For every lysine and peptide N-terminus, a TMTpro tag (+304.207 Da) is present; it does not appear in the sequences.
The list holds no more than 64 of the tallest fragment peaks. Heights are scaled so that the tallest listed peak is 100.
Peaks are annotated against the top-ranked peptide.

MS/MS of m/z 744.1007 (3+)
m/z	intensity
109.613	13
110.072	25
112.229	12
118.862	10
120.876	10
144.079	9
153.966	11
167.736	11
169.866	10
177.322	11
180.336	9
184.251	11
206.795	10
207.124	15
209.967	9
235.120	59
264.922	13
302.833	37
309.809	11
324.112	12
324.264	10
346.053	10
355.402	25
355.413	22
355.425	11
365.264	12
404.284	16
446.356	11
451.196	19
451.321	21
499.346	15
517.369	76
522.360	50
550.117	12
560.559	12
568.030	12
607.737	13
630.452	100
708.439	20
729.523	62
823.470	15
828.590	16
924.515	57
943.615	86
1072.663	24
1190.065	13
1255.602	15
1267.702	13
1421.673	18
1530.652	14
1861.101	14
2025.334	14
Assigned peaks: 110.072 -> imm(H) | 207.124 -> internal-PH-CO | 235.120 -> internal-PH | 404.284 -> b1 | 451.196 -> internal-PHTD | 451.321 -> y1 | 517.369 -> b2 | 522.360 -> y2 | 630.452 -> b3 | 708.439 -> y3 | 729.523 -> b4 | 823.470 -> y4 | 828.590 -> b5 | 924.515 -> y5 | 943.615 -> b6 | 1072.663 -> b7
Peptide call: VLLVVDEPHTDWAK (0.99)
Theoretical neutral mass: 2229.2654 Da
Error: +6.6 ppm
Intensity explained: 58%
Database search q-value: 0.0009
From protein: Synapsin-2 (Syn2, Q64332)
Location: 116-129
Protein's organism: Mus musculus
Neutral mass: 2229.280 Da

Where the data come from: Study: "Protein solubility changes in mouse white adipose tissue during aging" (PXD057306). The material is from Mus musculus. Sample conditions: run type: fraction series; material: white adipose tissue; fraction: basic pH reverse phase fraction 40. Digested with trypsin. Instrument = Q Exactive HF; fragmentation = HCD.